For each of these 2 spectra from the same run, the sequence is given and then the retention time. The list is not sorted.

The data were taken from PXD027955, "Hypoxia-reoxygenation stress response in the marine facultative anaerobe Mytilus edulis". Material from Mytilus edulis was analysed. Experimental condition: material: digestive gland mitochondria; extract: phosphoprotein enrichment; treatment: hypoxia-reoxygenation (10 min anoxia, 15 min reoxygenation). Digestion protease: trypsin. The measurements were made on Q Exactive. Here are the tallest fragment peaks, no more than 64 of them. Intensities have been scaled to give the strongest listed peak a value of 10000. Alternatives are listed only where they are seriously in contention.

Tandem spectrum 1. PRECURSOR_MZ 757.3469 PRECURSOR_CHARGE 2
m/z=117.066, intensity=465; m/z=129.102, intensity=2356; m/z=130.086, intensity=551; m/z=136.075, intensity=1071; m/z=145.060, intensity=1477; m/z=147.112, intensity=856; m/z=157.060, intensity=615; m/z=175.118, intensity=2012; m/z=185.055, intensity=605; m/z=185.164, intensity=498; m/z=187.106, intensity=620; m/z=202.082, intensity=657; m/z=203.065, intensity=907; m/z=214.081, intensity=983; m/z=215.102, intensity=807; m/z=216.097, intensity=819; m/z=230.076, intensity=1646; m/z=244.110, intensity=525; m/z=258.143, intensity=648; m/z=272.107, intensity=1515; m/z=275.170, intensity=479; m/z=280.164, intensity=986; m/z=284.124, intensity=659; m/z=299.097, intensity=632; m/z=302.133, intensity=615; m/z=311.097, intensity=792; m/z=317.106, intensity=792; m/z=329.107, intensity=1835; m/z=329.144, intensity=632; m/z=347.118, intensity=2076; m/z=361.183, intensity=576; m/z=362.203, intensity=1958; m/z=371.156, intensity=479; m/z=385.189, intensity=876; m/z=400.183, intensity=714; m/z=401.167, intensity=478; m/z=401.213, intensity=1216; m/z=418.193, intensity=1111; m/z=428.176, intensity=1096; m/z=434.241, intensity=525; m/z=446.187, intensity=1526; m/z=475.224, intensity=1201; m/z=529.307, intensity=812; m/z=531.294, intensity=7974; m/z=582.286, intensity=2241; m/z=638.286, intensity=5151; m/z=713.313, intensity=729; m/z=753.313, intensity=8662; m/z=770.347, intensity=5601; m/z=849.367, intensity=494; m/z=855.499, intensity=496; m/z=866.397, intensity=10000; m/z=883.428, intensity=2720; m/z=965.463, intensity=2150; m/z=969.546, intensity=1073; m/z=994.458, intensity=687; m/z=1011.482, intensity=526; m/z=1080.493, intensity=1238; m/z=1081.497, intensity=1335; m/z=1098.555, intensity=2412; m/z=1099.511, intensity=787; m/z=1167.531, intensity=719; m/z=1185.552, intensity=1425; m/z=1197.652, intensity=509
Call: VN(+0.98)NSSQIGMGYSQK [near certain]
Assignments:
129.102: y1-H2O
130.086: y1-NH3
136.075: imm. Y
147.112: y1
187.106: a2
202.082: int. NS
215.102: b2
216.097: int. SQ
230.076: int. N(+0.98)N
258.143: y2-NH3
275.170: y2
299.097: int. N(+0.98)NS-H2O
317.106: int. N(+0.98)NS
329.144: b3
362.203: y3
582.286: y5
770.347: y7
866.397: y8-NH3
883.428: y8
994.458: y9-NH3
1011.482: y9
1081.497: y10-NH3
1167.531: y11-H2O
1185.552: y11
Elution time: 54.6 minutes

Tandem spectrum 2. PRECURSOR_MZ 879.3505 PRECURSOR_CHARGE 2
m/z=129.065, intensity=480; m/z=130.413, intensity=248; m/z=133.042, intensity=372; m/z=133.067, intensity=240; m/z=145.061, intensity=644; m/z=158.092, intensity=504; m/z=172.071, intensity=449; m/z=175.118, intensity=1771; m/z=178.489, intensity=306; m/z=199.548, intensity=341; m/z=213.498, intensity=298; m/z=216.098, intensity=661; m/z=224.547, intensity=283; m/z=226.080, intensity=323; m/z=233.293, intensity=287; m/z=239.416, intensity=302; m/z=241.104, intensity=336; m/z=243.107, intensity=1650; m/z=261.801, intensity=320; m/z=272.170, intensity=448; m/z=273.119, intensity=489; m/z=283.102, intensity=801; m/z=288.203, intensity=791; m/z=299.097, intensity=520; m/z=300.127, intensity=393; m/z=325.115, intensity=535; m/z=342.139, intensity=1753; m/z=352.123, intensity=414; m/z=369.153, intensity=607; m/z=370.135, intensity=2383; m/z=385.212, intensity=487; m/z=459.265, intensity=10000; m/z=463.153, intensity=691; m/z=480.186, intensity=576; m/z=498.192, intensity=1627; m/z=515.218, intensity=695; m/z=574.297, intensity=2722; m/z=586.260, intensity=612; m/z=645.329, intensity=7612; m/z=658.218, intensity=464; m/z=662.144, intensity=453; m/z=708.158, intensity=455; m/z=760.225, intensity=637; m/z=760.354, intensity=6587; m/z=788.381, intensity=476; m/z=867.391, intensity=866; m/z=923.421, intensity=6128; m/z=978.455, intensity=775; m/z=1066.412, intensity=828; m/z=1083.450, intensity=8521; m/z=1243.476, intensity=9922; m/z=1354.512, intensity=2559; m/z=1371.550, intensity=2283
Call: SGAGNQC(+57.02)C(+57.02)YDAN(+0.98)GNLR [near certain]
Assignments:
129.065: int. GA
133.042: imm. C(cam)
145.061: b2
158.092: y1-NH3
172.071: int. GN
175.118: y1
216.098: b3
243.107: int. NQ
273.119: b4
288.203: y2
300.127: int. GNQ
369.153: b5-H2O
370.135: b5-NH3
459.265: y4
498.192: b6-NH3
515.218: b6
574.297: y5
645.329: y6
658.218: b7-NH3
760.354: y7
923.421: y8
1066.412: y9-NH3
1083.450: y9
1243.476: y10
1354.512: y11-NH3
1371.550: y11
Elution time: 42.5 minutes